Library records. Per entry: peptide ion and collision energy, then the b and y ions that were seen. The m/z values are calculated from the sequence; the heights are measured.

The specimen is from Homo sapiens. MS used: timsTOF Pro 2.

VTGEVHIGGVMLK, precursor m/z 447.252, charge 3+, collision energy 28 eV
260.197 / 794 y2; 387.187 / 452 b4; 391.237 / 315 y3; 427.749 / 999 y8²⁺; 477.284 / 780 y9²⁺; 541.805 / 602 y10²⁺; 570.316 / 547 y11²⁺; 604.349 / 903 y6
620.840 / 506 y12²⁺; 717.433 / 630 y7; 850.442 / 671 b9; 854.492 / 657 y8

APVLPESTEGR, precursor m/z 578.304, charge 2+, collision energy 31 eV
268.166 / 315 b3; 381.250 / 116 b4; 478.302 / 63 b5; 549.263 / 28 y5; 678.305 / 88 y6; 775.358 / 999 y7; 888.442 / 259 y8; 987.511 / 58 y9

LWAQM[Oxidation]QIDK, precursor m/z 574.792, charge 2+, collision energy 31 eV
262.140 / 902 y2; 300.171 / 380 b2; 375.224 / 999 y3; 499.266 / 601 b4; 503.282 / 239 y4; 646.302 / 221 b5; 650.318 / 442 y5; 774.360 / 88 b6
778.376 / 433 y6; 849.413 / 707 y7; 1035.493 / 97 y8

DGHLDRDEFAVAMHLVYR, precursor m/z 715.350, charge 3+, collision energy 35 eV
310.115 / 421 b3; 338.182 / 47 y2; 344.200 / 118 y5²⁺; 405.180 / 251 b7²⁺; 409.721 / 365 y6²⁺; 423.199 / 294 b4; 437.251 / 260 y3; 445.239 / 275 y7²⁺
469.702 / 294 b8²⁺; 494.773 / 374 y8²⁺; 530.292 / 218 y9²⁺; 538.226 / 170 b5; 543.236 / 483 b9²⁺; 550.335 / 459 y4; 578.755 / 999 b10²⁺; 603.826 / 109 y10²⁺
628.289 / 407 b11²⁺; 663.807 / 540 b12²⁺; 687.394 / 516 y5; 694.327 / 137 b6; 729.328 / 109 b13²⁺; 797.857 / 308 b14²⁺; 803.912 / 180 y13²⁺; 809.354 / 256 b7
818.434 / 241 y6; 861.425 / 180 y14²⁺; 889.471 / 189 y7; 903.933 / 166 b16²⁺; 917.967 / 161 y15²⁺; 938.396 / 265 b8; 985.465 / 128 b17²⁺; 988.540 / 213 y8
1059.577 / 104 y9; 1085.465 / 137 b9; 1156.502 / 123 b10